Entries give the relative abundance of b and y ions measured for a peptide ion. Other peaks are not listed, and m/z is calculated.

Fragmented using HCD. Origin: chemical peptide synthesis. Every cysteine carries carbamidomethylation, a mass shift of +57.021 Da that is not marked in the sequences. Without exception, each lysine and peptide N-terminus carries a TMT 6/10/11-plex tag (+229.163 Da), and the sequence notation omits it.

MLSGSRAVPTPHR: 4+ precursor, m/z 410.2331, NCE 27
175.119=8.0 = y1
205.119=16.0 = y3^2+
304.169=2.0 = y5^2+
312.178=9.0 = y2
361.211=3.0 = b1
409.231=56.0 = y3
431.244=3.0 = b6^2+
466.763=20.0 = b7^2+
467.272=9.0 = y8^2+
474.295=4.0 = b2
510.278=3.0 = y4
516.297=100.0 = b8^2+
539.299=1.0 = y10^2+
582.815=3.0 = y11^2+
607.331=2.0 = y5
615.347=13.0 = b10^2+

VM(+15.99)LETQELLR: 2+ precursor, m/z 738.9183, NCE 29
175.119=87.0 = y1
329.239=100.0 = b1
401.287=68.0 = y3
476.274=10.0 = b2
589.358=9.0 = b3
718.401=59.0 = b4
759.436=70.0 = y6
888.479=28.0 = y7
947.507=12.0 = b6
1001.563=31.0 = y8
1076.550=76.0 = b7
1148.598=67.0 = y9
1189.634=45.0 = b8
1302.718=58.0 = b9

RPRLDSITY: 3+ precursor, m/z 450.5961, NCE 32
182.081=79.0 = y1
283.129=38.0 = y2
320.216=4.0 = b3^2+
376.758=2.0 = b4^2+
386.271=6.0 = b1
434.272=91.0 = b5^2+
477.788=100.0 = b6^2+
534.330=58.0 = b7^2+
584.854=21.0 = b8^2+
954.568=1.0 = b6

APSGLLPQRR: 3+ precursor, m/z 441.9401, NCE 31
166.114=1.0 = y2^2+
175.119=34.0 = y1
278.669=41.0 = y4^2+
301.207=18.0 = b1
331.220=2.0 = y2
335.211=11.0 = y5^2+
391.753=2.0 = y6^2+
420.264=2.0 = y7^2+
459.279=4.0 = y3
463.780=2.0 = y8^2+
485.292=3.0 = b3
512.307=37.0 = y9^2+
542.314=72.0 = b4
556.331=51.0 = y4
575.351=16.0 = b9^2+
655.398=100.0 = b5
669.415=4.0 = y5
768.482=20.0 = b6

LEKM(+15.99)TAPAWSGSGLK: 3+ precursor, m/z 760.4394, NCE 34
343.254=19.0 = b1
376.276=76.0 = y1
415.281=13.0 = b3^2+
472.297=22.0 = b2
482.277=3.0 = y7^2+
488.799=9.0 = b4^2+
489.360=15.0 = y2
539.323=35.0 = b5^2+
546.381=40.0 = y3
566.322=22.0 = y9^2+
574.841=73.0 = b6^2+
601.840=4.0 = y10^2+
623.367=8.0 = b7^2+
633.413=31.0 = y4
658.886=34.0 = b8^2+
690.435=74.0 = y5
751.926=10.0 = b9^2+
777.467=100.0 = y6
795.442=5.0 = b10^2+
823.952=3.0 = b11^2+
829.555=6.0 = b3
867.468=3.0 = b12^2+
963.546=31.0 = y7
1034.583=12.0 = y8
1077.638=3.0 = b5
1131.636=37.0 = y9
1148.675=6.0 = b6
1202.673=10.0 = y10
1303.721=3.0 = y11

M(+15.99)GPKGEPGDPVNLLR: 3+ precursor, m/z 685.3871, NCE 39
175.119=27.0 = y1
288.203=3.0 = y2
377.206=3.0 = b1
401.287=2.0 = y3
434.227=1.0 = b2
444.772=1.0 = b4^2+
490.780=1.0 = y9^2+
515.330=3.0 = y4
537.805=7.0 = b6^2+
614.398=1.0 = y5
672.355=17.0 = b9^2+
711.451=100.0 = y6
770.416=1.0 = b11^2+
810.967=4.0 = y13^2+
826.478=2.0 = y7
827.437=3.0 = b12^2+
839.478=8.0 = y14^2+
883.500=1.0 = y8
980.552=11.0 = y9
1166.616=2.0 = y11

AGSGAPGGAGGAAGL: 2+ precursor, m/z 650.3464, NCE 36
132.102=7.0 = y1
189.123=11.0 = y2
260.160=6.0 = y3
301.207=2.0 = b1
358.229=1.0 = b2
445.261=3.0 = b3
502.282=13.0 = b4
573.319=100.0 = b5
670.372=1.0 = b6
727.373=11.0 = y10
784.415=19.0 = b8
855.452=9.0 = b9
912.474=4.0 = b10
969.495=10.0 = b11
1040.532=5.0 = b12

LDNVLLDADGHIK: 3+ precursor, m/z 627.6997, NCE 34
313.713=48.0 = y3^2+
342.224=42.0 = y4^2+
343.254=3.0 = b1
376.276=100.0 = y1
399.737=17.0 = y5^2+
435.256=33.0 = y6^2+
458.281=14.0 = b2
489.360=90.0 = y2
492.769=11.0 = y7^2+
549.311=8.0 = y8^2+
572.324=31.0 = b3
605.853=5.0 = y9^2+
626.419=15.0 = y3
671.393=80.0 = b4
683.440=16.0 = y4
696.870=32.0 = b11^2+
712.409=3.0 = y11^2+
753.412=9.0 = b12^2+
769.922=1.0 = y12^2+
784.477=46.0 = b5
798.467=19.0 = y5
869.504=12.0 = y6
897.561=14.0 = b6
984.531=17.0 = y7
1012.588=30.0 = b7
1083.625=4.0 = b8
1097.615=9.0 = y8
1198.652=21.0 = b9
1210.699=3.0 = y9
1255.673=21.0 = b10

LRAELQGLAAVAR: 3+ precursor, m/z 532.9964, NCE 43
175.119=90.0 = y1
246.156=13.0 = y2
250.181=20.0 = b2^2+
285.700=3.0 = b3^2+
329.206=2.0 = y7^2+
343.254=10.0 = b1
345.224=14.0 = y3
350.221=52.0 = b4^2+
406.763=7.0 = b5^2+
416.262=32.0 = y4
470.793=28.0 = b6^2+
487.299=62.0 = y5
499.303=70.0 = b7^2+
555.845=79.0 = b8^2+
570.393=1.0 = b3
591.364=100.0 = b9^2+
600.383=15.0 = y6
626.882=35.0 = b10^2+
657.404=54.0 = y7
676.417=4.0 = b11^2+
699.435=11.0 = b4
711.935=7.0 = b12^2+
785.463=18.0 = y8
812.519=6.0 = b5
898.547=12.0 = y9
940.578=3.0 = b6
997.599=11.0 = b7
1027.589=4.0 = y10
1098.627=8.0 = y11
1110.683=3.0 = b8
1181.720=2.0 = b9
1252.757=2.0 = b10

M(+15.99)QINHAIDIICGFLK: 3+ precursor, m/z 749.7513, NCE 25
376.276=22.0 = y1
427.244=4.0 = y5^2+
435.229=21.0 = b5^2+
470.747=44.0 = b6^2+
483.786=2.0 = y6^2+
489.360=20.0 = y2
527.289=26.0 = b7^2+
584.803=100.0 = b8^2+
618.348=3.0 = b3
636.428=12.0 = y3
641.345=75.0 = b9^2+
693.450=42.0 = y4
697.887=41.0 = b10^2+
732.391=12.0 = b4
758.431=2.0 = y11^2+
777.902=23.0 = b11^2+
806.413=12.0 = b12^2+
853.480=68.0 = y5
869.450=3.0 = b5
879.947=11.0 = b13^2+
936.489=9.0 = b14^2+
940.487=2.0 = b6
966.564=35.0 = y6
1053.571=1.0 = b7
1079.648=8.0 = y7
1168.598=2.0 = b8
1194.675=17.0 = y8
1281.682=1.0 = b9
1307.760=7.0 = y9
1378.797=2.0 = y10
1394.766=1.0 = b10